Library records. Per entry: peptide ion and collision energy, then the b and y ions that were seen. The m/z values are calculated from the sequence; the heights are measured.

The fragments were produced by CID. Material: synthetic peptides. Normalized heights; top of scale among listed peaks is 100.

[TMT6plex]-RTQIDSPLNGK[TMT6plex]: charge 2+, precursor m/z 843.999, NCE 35
376.276 <52> <y1> | 386.271 <26> <b1> | 422.248 <4> <b5++> | 433.297 <70> <y2> | 487.319 <4> <b2> |
547.340 <81> <y3> | 615.378 <30> <b3> | 627.854 <4> <b9++> | 656.365 <7> <b10++> | 660.424 <44> <y4> |
728.462 <56> <b4> | 757.477 <100> <y5> | 930.521 <26> <b6> | 959.536 <30> <y7> | 1027.573 <4> <b7> |
1072.620 <11> <y8> | 1140.657 <19> <b8> | 1200.679 <7> <y9> | 1254.700 <19> <b9> | 1301.726 <30> <y10> |
1311.722 <19> <b10>

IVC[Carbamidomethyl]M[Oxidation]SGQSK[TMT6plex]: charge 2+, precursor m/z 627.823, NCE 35
373.190 <3> <b3> | 376.276 <9> <y1> | 441.731 <1> <y6++> | 463.308 <15> <y2> | 520.226 <20> <b4> |
521.747 <60> <y7++> | 571.281 <7> <y8++> | 591.366 <14> <y3> | 607.258 <100> <b5> | 648.388 <11> <y4> |
664.279 <3> <b6> | 735.420 <7> <y5> | 792.338 <4> <b7> | 879.370 <4> <b8> | 882.455 <7> <y6> |
1042.486 <2> <y7>

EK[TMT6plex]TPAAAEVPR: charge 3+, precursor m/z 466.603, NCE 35
175.119 <3> <y1> | 244.158 <1> <b2++> | 272.172 <7> <y2> | 286.164 <5> <y5++> | 294.681 <4> <b3++> |
321.682 <6> <y6++> | 343.208 <4> <b4++> | 371.240 <10> <y3> | 378.726 <13> <b5++> | 405.727 <100> <y8++> |
414.245 <20> <b6++> | 449.763 <23> <b7++> | 456.251 <10> <y9++> | 487.308 <7> <b2> | 500.283 <21> <y4> |
514.285 <10> <b8++> | 563.819 <3> <b9++> | 571.320 <28> <y5> | 588.355 <35> <b3> | 612.345 <11> <b10++> |
642.357 <17> <y6> | 713.394 <3> <y7> | 756.445 <1> <b5> | 810.447 <5> <y8>

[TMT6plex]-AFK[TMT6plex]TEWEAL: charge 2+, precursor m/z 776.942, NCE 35
301.207 <2> <b1> | 448.276 <1> <b2> | 453.794 <3> <b4++> | 518.261 <30> <y4> | 611.355 <19> <b6++> |
675.877 <100> <b7++> | 711.395 <61> <b8++> | 748.351 <1> <y6> | 805.534 <2> <b3> | 1035.624 <4> <b5> |
1105.609 <2> <y7> | 1221.703 <1> <b6> | 1252.677 <3> <y8>

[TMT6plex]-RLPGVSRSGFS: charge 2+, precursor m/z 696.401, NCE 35
253.118 <1> <y2> | 370.190 <5> <y7++> | 376.753 <1> <b5++> | 386.271 <29> <b1> | 420.269 <2> <b6++> |
447.227 <2> <y9++> | 498.319 <18> <b7++> | 499.355 <11> <b2> | 503.769 <2> <y10++> | 541.835 <3> <b8++> |
553.273 <4> <y5> | 570.346 <19> <b9++> | 596.408 <1> <b3> | 640.305 <6> <y6> | 643.880 <57> <b10++> |
653.430 <100> <b4> | 739.373 <2> <y7> | 752.498 <5> <b5> | 796.395 <3> <y8> | 839.530 <2> <b6> |
893.448 <43> <y9> | 1006.532 <46> <y10>